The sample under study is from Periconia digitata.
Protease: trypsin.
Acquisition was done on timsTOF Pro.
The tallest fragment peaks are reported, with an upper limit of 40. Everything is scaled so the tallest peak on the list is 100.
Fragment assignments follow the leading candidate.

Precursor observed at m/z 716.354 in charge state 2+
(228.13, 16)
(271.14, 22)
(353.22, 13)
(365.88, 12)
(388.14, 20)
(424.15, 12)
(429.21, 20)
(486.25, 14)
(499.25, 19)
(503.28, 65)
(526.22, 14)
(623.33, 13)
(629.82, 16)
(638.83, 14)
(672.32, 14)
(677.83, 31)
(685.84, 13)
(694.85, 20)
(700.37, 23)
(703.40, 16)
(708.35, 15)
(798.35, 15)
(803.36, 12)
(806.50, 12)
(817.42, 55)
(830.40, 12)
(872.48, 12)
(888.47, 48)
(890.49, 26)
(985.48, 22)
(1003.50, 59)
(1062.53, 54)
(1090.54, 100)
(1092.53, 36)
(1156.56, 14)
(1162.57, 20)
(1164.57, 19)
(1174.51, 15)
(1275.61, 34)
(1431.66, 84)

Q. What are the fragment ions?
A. 503.28 [y4]; 703.40 [y6 +SL]; 888.47 [y8 +AN]; 1003.50 [y9 +D]; 1090.54 [y10 +S]; 1275.61 [y12 +NA]; 271.14 [b2 +[+43.0058]-LN]; 429.21 [b4 +AS]; 1156.56 [b11]; 486.25 [y4-17]; 985.48 [y9-18]; 526.22 [b5-18]; 228.13 [int(LN)]; 388.14 [int(NASD)]

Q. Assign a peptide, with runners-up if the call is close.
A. [+43.0058]-LNASDANSLNIEK (very likely)